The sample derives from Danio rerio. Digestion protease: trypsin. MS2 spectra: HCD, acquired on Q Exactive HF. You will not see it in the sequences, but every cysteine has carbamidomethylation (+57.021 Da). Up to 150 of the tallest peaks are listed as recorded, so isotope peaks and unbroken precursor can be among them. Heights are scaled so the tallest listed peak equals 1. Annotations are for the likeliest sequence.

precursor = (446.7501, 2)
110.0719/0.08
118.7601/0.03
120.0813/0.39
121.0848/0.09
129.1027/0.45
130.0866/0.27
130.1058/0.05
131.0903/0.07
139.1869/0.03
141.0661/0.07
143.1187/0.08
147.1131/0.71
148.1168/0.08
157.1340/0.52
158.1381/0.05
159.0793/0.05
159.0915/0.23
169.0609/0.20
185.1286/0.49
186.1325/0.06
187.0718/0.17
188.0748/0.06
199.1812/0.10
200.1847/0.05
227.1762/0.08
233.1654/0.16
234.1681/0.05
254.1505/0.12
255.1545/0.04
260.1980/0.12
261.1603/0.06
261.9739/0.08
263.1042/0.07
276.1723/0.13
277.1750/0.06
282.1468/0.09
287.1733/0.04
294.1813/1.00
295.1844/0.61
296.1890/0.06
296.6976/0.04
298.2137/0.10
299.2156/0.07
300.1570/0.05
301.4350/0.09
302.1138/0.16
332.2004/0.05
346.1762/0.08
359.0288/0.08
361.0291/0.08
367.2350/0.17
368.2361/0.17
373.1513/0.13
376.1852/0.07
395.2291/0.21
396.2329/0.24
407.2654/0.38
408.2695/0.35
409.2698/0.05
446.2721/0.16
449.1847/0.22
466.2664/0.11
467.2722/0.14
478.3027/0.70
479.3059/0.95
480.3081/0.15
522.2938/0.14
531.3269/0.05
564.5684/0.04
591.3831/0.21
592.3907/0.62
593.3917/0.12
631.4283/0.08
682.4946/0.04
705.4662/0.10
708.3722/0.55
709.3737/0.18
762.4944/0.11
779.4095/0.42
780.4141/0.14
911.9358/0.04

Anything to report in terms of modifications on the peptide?
No, none.

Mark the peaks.
mz,ion
147.1131,y1
260.1980,y2
407.2654,y3
522.2938,y4
708.3722,y5
779.4095,y6
185.1286,b2
129.1027,y1-H2O
130.0866,y1-NH3
346.1762,y5-NH3++
157.1340,a2
373.1513,AWD internal
376.1852,DFL internal
449.1847,WDF internal
120.0813,immonium F
159.0915,immonium W
121.0848,immonium F iso1
130.1058,y1-H2O iso1
131.0903,y1-NH3 iso1
148.1168,y1 iso1
158.1381,a2 iso1
186.1325,b2 iso1
709.3737,y5 iso1
780.4141,y6 iso1

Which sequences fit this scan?
LAWDFLK
Match confidence: high

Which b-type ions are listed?
b2.

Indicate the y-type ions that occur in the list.
y1, y2, y3, y4, y5 and y6.